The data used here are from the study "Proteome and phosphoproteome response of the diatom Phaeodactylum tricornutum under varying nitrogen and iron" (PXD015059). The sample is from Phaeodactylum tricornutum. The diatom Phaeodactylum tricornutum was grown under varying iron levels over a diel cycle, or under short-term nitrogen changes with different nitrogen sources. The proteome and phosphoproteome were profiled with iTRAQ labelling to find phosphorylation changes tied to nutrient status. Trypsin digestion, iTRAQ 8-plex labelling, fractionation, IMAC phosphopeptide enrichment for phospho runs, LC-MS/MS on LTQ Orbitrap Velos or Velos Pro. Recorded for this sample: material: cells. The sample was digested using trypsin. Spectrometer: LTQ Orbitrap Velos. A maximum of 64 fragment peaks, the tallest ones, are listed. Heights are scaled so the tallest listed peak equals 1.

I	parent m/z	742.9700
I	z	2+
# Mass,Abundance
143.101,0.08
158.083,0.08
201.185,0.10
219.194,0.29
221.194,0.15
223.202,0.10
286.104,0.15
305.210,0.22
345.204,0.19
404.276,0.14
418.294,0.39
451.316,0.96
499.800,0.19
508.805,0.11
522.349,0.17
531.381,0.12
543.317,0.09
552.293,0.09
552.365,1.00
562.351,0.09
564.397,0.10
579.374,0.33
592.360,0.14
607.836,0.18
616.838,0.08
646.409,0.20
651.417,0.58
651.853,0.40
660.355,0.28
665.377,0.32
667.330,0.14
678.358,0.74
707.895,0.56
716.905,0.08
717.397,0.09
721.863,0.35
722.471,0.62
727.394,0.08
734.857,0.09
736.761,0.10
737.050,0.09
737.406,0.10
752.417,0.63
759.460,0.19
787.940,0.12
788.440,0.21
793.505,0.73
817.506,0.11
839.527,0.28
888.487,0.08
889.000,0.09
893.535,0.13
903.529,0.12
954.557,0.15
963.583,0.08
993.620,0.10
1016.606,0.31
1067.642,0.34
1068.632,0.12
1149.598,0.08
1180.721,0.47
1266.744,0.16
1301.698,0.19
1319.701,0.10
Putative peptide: [iTRAQ8plex]-IIDFGLAK[iTRAQ8plex]
Confidence in the match: 50%
Competing matches: [iTRAQ8plex]-IIDLGFAK[iTRAQ8plex], probability 35%; [iTRAQ8plex]-LIDFGIAK[iTRAQ8plex], probability 10%
Precursor neutral mass: 1483.925 Da
Interpreted peaks, assuming the first:
| m/z | ion |
|---|---|
| 305.210 | cleaved tag |
| 418.294 | b1 |
| 451.316 | y1 |
| 531.381 | b2 |
| 646.409 | b3 |
| 839.527 | y5 |
| 954.557 | y6 |
| 963.583 | b6 |
| 1016.606 | b7-H2O |
| 1067.642 | y7 |